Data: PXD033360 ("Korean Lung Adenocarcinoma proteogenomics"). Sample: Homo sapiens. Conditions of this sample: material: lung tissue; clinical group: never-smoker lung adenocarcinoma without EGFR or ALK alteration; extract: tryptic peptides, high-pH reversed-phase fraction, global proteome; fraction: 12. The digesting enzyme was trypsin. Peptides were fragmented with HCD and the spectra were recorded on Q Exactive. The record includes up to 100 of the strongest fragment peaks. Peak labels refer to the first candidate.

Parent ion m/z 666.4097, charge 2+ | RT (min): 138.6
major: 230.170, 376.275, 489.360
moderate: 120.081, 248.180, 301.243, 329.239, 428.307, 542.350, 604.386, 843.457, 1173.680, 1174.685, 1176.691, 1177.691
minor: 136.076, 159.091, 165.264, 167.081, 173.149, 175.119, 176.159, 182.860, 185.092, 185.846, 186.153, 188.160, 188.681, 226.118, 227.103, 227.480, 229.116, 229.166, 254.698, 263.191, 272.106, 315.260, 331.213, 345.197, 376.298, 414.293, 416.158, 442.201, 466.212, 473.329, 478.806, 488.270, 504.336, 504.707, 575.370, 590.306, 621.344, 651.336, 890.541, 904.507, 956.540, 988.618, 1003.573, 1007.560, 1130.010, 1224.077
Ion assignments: {"y1+": 376.275, "y2+": 489.360, "y3+": 604.386, "y5+": 904.507, "y6+": 1003.573, "b1+": 329.239, "b2+": 428.307, "b3+": 542.350, "b5+": 843.457, "b6+": 956.540, "a1+": 301.243, "int DI": 229.116, "int NWD": 416.158, "Imm-W": 159.091, "tag ion": 230.170}
Match: [TMT6plex]-VVNWDIK[TMT6plex]
Confidence: 0.99
Next best: n/a
Monoisotopic mass: 1330.8015 Da
Explained intensity: 58%
Bond coverage: 6 of 6
From protein: Neurobeachin-like protein 1 (NBEAL1, Q6ZS30)